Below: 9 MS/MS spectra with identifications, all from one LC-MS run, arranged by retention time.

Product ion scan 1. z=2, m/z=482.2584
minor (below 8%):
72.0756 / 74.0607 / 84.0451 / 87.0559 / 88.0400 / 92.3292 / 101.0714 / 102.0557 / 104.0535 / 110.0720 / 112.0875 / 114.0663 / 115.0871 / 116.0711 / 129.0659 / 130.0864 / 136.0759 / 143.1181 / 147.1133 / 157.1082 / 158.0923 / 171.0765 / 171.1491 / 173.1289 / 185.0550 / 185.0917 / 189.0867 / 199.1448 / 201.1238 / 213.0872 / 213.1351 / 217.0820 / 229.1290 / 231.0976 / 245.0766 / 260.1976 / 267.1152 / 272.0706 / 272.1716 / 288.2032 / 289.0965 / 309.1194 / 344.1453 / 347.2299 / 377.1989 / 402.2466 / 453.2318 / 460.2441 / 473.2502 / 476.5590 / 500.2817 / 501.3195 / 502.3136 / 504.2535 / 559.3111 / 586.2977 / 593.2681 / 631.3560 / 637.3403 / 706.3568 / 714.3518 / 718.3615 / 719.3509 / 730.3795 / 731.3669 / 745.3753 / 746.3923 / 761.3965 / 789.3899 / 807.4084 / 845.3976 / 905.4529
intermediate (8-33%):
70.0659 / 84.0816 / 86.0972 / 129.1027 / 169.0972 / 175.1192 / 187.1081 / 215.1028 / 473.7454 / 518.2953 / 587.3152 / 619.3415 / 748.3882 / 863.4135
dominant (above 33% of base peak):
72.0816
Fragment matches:
mz,ion
74.0607,Imm-T
84.0451,Imm-E-H2O
86.0972,Imm-L/I
102.0557,Imm-E
104.0535,Imm-M
112.0875,Imm-R-NH3
157.1082,y1-H2O
158.0923,y1-NH3
175.1192,y1
229.1290,y2-NH3
377.1989,y3
473.2502,precursor-H2O^2
473.7454,precursor-NH3^2
587.3152,b5
593.2681,y5
706.3568,y6
718.3615,b6
761.3965,a7
789.3899,b7
807.4084,y7
Peptide: RTISEMAR - firm
Formula: C38H70N14O13S; Intensity explained: 28%; Bond coverage: 6 of 7; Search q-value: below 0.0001; Protein's organism: Mus musculus; Observed mass: 962.502 Da
Looks chimeric with: VDETGNSLK/2 at m/z 481.74, with y1 147.1133, b2 215.1028, y2 260.1976, b3 344.1453, y3 347.2299, y5 518.2953, y6 619.3415, y7 748.3882, y8 863.4135

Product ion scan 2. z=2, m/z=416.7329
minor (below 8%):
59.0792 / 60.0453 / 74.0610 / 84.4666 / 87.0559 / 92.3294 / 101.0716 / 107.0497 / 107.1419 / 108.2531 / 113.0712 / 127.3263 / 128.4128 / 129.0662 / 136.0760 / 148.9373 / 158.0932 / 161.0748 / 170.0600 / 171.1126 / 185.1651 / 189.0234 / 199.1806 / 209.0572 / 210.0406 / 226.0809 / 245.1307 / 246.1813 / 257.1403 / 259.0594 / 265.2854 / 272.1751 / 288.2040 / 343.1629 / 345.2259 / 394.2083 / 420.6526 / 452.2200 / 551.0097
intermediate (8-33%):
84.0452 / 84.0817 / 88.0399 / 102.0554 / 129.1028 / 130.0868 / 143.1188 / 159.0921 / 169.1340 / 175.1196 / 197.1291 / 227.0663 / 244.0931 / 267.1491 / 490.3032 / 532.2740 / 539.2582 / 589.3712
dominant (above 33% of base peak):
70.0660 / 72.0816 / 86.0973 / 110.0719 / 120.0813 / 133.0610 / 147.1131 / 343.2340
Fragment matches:
mz,ion
70.0660,Imm-P
72.0816,Imm-V
84.0452,Imm-Q-NH3
84.0817,Imm-K-NH3
88.0399,a1
101.0716,Imm-Q
120.0813,Imm-F
129.1028,y1-H2O
130.0868,y1-NH3
147.1131,y1
169.1340,int(PV-CO)
197.1291,int(PV)
226.0809,b2-H2O
227.0663,b2-NH3
244.0931,b2
245.1307,int(FP)
246.1813,y2
343.1629,b3
343.2340,y3
490.3032,y4
589.3712,y5
Peptide: DQVFPVK - firm
Formula: C39H61N9O11; Intensity explained: 53%; Bond coverage: 5 of 6; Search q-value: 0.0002; Protein's organism: Mus musculus; Observed mass: 831.451 Da

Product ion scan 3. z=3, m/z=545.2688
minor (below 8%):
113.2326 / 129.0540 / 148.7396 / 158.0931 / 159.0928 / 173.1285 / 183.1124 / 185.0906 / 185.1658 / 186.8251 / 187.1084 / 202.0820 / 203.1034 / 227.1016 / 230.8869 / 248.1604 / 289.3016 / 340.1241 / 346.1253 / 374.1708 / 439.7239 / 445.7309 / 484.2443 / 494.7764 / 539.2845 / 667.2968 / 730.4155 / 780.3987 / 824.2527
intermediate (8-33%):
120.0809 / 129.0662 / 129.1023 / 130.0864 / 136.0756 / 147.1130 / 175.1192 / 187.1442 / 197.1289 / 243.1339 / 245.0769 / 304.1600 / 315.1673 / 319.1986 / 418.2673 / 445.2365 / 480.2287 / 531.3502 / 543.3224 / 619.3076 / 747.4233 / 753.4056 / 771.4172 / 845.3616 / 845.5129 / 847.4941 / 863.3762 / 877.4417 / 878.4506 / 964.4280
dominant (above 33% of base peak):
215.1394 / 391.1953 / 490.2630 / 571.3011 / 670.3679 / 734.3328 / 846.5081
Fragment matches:
mz,ion
158.0931,y1-NH3
159.0928,Imm-W
175.1192,y1
187.1084,int(VS)
245.0769,int(ED)
304.1600,y2
346.1253,int(TED)
374.1708,y3-NH3
391.1953,y3
490.2630,y4
571.3011,b4
619.3076,y5
670.3679,b5
734.3328,y6
753.4056,b6-H2O
771.4172,b6
845.3616,y7-H2O
863.3762,y7
964.4280,y8
Peptide: RLWDVTEDEVSER - firm
Formula: C69H108N20O26; Intensity explained: 43%; Bond coverage: 9 of 12; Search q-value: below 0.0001; Protein's organism: Mus musculus; Observed mass: 1632.785 Da

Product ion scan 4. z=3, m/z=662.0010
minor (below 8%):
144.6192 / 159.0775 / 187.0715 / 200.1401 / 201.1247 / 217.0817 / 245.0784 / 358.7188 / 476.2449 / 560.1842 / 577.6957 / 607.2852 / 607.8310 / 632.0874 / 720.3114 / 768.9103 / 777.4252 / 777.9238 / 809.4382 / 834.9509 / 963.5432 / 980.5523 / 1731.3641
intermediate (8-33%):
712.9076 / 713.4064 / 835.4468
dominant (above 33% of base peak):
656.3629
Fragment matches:
mz,ion
159.0775,a2
187.0715,b2
201.1247,int(LS)
217.0817,int(DE-CO)
245.0784,int(DE)
560.1842,b5
607.8310,y11^2
656.3629,y12^2
712.9076,y13^2
713.4064,y13^2 isotope
768.9103,y14-NH3^2
777.4252,y14^2
777.9238,y14^2 isotope
834.9509,y15^2
963.5432,y9-NH3
980.5523,y9
Peptide: ADEDELPSFPAPSRPLSR - good
Formula: C86H134N24O30; Intensity explained: 76%; Bond coverage: 7 of 17; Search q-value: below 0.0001; Protein's organism: Mus musculus; Observed mass: 1982.981 Da

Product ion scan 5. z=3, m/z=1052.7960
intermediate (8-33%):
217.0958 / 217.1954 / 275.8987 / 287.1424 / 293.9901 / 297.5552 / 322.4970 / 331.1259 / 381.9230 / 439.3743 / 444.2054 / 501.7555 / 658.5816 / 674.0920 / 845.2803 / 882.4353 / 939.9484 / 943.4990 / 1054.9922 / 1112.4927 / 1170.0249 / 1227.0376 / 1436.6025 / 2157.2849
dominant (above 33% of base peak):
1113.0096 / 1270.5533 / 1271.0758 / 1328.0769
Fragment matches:
mz,ion
287.1424,b2
331.1259,int(SQD)
501.7555,y8^2
882.4353,y15^2
939.9484,y16^2
1054.9922,y18^2
1112.4927,y19^2
1170.0249,y20^2
1227.0376,y21^2
1270.5533,y22^2
1328.0769,y23^2
Peptide: (ac)-MLSQDSNDDTEDVSLFDAEEETTNRPR - good
Formula: C127H198N36O56S; Intensity explained: 53%; Bond coverage: 10 of 26; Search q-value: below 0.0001; Protein's organism: Mus musculus; Observed mass: 3155.366 Da

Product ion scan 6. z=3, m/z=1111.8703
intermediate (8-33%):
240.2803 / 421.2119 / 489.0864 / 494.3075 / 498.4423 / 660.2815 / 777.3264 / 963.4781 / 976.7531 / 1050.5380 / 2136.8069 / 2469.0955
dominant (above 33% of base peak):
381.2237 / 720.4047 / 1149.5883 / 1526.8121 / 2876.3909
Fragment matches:
mz,ion
381.2237,y3
494.3075,y4
660.2815,b7
720.4047,y6
963.4781,y8
1149.5883,y10
Peptide: VSATDADDDVNTYNAAIAYTIVSQDPELPHK - good
Formula: C144H221N37O54; Intensity explained: 46%; Bond coverage: 6 of 30; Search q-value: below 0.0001; Protein's organism: Mus musculus; Observed mass: 3332.589 Da

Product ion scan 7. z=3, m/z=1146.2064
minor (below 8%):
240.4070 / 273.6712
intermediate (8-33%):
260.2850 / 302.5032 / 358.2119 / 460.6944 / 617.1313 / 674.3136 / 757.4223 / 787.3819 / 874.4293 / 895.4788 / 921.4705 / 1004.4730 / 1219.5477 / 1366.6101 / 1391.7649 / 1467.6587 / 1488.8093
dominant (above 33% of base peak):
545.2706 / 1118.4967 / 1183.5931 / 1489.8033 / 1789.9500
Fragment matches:
mz,ion
545.2706,y5
674.3136,y6
787.3819,y7
874.4293,y8
1118.4967,y10
1183.5931,b10
1219.5477,y11
1366.6101,y12
1467.6587,y13
Peptide: DRIELLQDAEPLDFNAETFTDESLEPESGR - good
Formula: C147H226N38O57; Intensity explained: 57%; Bond coverage: 9 of 29; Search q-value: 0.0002; Protein's organism: Mus musculus; Observed mass: 3435.597 Da

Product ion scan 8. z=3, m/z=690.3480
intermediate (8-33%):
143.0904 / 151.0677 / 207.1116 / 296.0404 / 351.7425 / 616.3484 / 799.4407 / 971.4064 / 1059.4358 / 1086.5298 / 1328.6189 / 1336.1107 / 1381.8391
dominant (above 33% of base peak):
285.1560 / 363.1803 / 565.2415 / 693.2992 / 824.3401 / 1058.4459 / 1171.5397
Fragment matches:
mz,ion
285.1560,b3
363.1803,y3
565.2415,y5
693.2992,y6
799.4407,b9
824.3401,y7
971.4064,y8
1058.4459,y9
1171.5397,y10
Peptide: NGLLSSGIGVISFMQSDMGR - good
Formula: C87H145N25O29S2; Intensity explained: 74%; Bond coverage: 9 of 19; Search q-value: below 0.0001; Protein's organism: Mus musculus; Observed mass: 2068.022 Da

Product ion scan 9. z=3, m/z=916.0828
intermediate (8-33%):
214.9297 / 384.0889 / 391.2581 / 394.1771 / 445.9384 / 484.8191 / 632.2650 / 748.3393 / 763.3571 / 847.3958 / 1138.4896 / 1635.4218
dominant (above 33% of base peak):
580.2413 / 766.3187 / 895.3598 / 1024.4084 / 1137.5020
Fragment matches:
mz,ion
394.1771,y3
580.2413,y5
632.2650,b6-H2O
763.3571,b7
766.3187,y6
895.3598,y7
1024.4084,y8
1137.5020,y9
Peptide: TESFNAIPTFSEWVIEEWGEC(cam)SK - good
Formula: C124H176N28O41S; Intensity explained: 67%; Bond coverage: 7 of 22; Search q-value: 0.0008; Protein's organism: Mus musculus; Observed mass: 2745.227 Da

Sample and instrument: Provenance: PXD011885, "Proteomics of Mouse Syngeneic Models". The sample originates from Mus musculus. Lysis in 100 mM sodium carbonate; 20,000 g pellet as membrane fraction solubilised in RIPA; FASP digestion with trypsin/LysC; nano-LC C18 EASY-Spray column on Q Exactive, label-free (LFQ). Sample conditions: strain: RENCA; tumor type: renal cancer; extract: membrane-enriched fraction. Digestion protease: trypsin. The measurements used Q Exactive as the mass spectrometer and HCD for fragmentation.